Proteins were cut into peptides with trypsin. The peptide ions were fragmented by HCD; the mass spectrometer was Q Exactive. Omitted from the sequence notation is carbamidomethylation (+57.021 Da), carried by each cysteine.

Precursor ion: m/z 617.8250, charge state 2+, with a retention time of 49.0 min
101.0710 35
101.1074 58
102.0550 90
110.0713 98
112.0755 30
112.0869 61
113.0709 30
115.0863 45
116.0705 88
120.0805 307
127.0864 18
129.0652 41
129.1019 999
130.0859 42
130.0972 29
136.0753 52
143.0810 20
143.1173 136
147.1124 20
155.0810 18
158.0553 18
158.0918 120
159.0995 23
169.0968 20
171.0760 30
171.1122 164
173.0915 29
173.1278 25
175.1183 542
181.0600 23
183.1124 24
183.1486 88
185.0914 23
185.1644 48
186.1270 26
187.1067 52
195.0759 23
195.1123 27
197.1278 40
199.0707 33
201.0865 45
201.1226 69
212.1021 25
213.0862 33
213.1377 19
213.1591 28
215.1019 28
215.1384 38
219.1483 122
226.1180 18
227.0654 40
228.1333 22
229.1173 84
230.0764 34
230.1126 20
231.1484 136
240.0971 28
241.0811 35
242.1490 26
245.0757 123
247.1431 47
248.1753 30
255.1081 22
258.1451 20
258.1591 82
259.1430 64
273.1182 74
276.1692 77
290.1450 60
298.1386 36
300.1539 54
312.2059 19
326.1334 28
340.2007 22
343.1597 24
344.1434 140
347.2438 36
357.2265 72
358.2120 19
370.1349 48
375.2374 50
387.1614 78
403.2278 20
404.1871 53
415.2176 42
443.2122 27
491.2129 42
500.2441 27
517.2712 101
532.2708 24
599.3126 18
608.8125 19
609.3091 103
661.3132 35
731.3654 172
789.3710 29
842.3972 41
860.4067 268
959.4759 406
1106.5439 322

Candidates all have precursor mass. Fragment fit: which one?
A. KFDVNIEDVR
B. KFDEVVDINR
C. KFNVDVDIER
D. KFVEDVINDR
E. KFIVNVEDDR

D, i.e. KFVEDVINDR. b and y ions with a match: 4 for A, 6 for B, 5 for C, 10 for D and 5 for E.

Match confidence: high
Fragment assignments: 101.1074 a1, 102.0550 imm E, 112.0869 imm R-NH3, 120.0805 imm F, 158.0918 y1-NH3, 175.1183 y1, 185.1644 int. VI-CO, 187.1067 int. DV-CO, 201.1226 int. VE-CO, 213.1591 int. VI, 215.1019 int. DV, 219.1483 int. FV-CO, 227.0654 int. ED-H2O, 228.1333 int. IN, 229.1173 int. VE, 230.0764 int. ND, 245.0757 int. ED, 247.1431 int. FV, 248.1753 a2, 258.1591 b2-H2O, 259.1430 b2-NH3, 273.1182 y2-NH3, 276.1692 b2, 290.1450 y2, 326.1334 int. VED-H2O, 343.1597 int. IND, 344.1434 int. VED, 347.2438 a3, 357.2265 b3-H2O, 358.2120 b3-NH3, 375.2374 b3, 387.1614 y3-NH3, 404.1871 y3, 443.2122 int. VEDV, 491.2129 int. FVED, 500.2441 y4-NH3, 517.2712 y4, 599.3126 y5-NH3, 608.8125 precursor-H2O^2, 609.3091 precursor-NH3^2, 731.3654 y6, 842.3972 y7-H2O, 860.4067 y7, 959.4759 y8, 1106.5439 y9